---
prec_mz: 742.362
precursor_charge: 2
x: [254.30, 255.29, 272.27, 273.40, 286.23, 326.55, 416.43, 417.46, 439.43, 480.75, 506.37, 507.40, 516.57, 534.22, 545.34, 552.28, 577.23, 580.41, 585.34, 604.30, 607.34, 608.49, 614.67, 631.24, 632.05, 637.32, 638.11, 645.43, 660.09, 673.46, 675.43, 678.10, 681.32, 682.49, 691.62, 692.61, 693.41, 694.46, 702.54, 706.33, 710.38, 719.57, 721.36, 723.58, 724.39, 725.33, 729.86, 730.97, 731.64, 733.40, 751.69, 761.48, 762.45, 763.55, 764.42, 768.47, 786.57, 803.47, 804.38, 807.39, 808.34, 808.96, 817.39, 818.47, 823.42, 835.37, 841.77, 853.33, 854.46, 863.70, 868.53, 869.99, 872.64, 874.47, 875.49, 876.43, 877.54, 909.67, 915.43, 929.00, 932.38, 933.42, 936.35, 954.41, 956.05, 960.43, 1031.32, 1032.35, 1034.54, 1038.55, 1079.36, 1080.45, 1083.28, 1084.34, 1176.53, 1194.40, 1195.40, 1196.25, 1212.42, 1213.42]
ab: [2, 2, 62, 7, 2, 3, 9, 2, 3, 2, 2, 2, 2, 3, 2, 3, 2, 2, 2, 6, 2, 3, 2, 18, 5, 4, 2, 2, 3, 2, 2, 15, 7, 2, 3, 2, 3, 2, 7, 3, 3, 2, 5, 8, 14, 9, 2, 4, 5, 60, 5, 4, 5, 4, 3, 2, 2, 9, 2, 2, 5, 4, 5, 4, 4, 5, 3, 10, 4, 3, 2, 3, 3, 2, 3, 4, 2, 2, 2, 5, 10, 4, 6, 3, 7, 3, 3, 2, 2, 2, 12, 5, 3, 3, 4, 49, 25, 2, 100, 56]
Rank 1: EFKFETAPFDPR
Est. probability: 99%
Alternative assignments: -
Modified residues: none | Elemental formula: C70H98N16O20 | Calculated mass: 1482.7143 Da | Intensity explained: 62% | Bonds covered: 6 of 11 | Organism: Bemisia tabaci | Observed mass: 1482.709 Da | Order taken from the database: F2-K3, T6-A7, P8-D10, P11-R12
Fragment ions:
272.27,y2
631.24,y5
803.47,y7
932.38,y8
1079.36,y9
678.10,y11^2+
552.28,b4
681.32,b5
853.33,b7
1212.42,b10
835.37,b7-18
1194.40,b10-18
733.40,parent-18^2+
632.05,y5 isotope
682.49,b5 isotope
804.38,y7 isotope
854.46,b7 isotope
1195.40,b10-18 isotope
1213.42,b10 isotope

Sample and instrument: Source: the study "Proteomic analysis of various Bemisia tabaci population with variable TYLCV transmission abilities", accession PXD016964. The biological source of the sample is Bemisia tabaci. Conditions of this sample: material: whole adult insects; medium: cotton seedlings. The protease used was trypsin. Acquired on LTQ Orbitrap Velos. MS2 resolution: low (0.5 m/z tolerance).